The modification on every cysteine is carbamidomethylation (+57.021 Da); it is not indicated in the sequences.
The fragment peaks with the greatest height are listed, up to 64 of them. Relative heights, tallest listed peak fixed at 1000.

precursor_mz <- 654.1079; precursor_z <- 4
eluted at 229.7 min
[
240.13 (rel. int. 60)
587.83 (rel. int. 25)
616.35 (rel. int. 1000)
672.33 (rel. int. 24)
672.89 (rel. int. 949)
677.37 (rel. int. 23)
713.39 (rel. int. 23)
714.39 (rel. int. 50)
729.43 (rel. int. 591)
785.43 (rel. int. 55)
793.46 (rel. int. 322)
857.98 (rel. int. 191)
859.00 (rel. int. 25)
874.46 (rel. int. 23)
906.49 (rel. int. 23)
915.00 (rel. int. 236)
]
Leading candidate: EKSAQQLNEQLLGLLRDQFNLR (fairly confident)
Formula: C113H189N35O36
Theoretical neutral mass: 2612.4034 Da
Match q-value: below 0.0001
From protein: Large ribosomal subunit protein uL29 (rpmC, Q88QM7)
Taxon: Pseudomonas putida
Residues the ladder does not order: E1-Q6, L14-D17, Q18-R22
Identified fragments: [(240.13, "b2-18"), (587.83, "y9^2+"), (616.35, "y10^2+"), (672.33, "b6"), (672.89, "y11^2+"), (677.37, "y5"), (729.43, "y12^2+"), (793.46, "y13^2+"), (857.98, "y14^2+"), (906.49, "y15-17^2+"), (915.00, "y15^2+")]

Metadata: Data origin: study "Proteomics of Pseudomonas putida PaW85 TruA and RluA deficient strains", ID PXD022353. Species sampled: Pseudomonas putida KT2440. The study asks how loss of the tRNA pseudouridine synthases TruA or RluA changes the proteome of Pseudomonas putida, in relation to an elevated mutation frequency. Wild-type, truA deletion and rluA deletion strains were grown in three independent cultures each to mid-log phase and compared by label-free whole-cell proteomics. Recorded for this sample: strain: PaW85 (KT2440 isogenic); material: whole cells; genotype: rluA deletion; medium: M9 glucose + casamino acids; time: mid-log phase. Proteins were subjected to digestion with trypsin. Measurements were performed with LTQ Orbitrap XL as the instrument.